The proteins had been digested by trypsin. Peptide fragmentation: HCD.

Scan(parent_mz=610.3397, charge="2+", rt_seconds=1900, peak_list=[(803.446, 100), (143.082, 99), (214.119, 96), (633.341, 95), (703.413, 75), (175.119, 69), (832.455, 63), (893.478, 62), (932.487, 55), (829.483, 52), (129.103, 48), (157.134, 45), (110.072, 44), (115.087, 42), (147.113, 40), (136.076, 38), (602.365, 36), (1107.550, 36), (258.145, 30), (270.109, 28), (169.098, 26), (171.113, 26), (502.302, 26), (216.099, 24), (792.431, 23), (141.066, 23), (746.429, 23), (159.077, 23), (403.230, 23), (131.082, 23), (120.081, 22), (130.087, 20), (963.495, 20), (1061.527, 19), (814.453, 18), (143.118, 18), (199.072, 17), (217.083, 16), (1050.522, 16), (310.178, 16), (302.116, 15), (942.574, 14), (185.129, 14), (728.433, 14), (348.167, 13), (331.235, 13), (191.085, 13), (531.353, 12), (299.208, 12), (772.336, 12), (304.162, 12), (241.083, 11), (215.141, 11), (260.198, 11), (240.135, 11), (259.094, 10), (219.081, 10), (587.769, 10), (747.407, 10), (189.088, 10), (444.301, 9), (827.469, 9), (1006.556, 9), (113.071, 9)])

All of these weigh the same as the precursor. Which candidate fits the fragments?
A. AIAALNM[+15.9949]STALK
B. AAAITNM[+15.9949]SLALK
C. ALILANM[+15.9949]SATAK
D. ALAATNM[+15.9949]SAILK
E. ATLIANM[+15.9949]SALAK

B
Matched fragment ions of the b and y series: 5 for A, 9 for B, 2 for C, 6 for D and 2 for E.

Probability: 99%
Marked peaks:
115.087 → a2+
129.103 → y1-H2O+
130.087 → y1-NH3+
143.082 → b2+
147.113 → y1+
214.119 → b3+
260.198 → y2+
331.235 → y3+
531.353 → y5+
728.433 → y7-CH4SO+
792.431 → y7+
829.483 → y8-CH4SO+
893.478 → y8+
1006.556 → y9+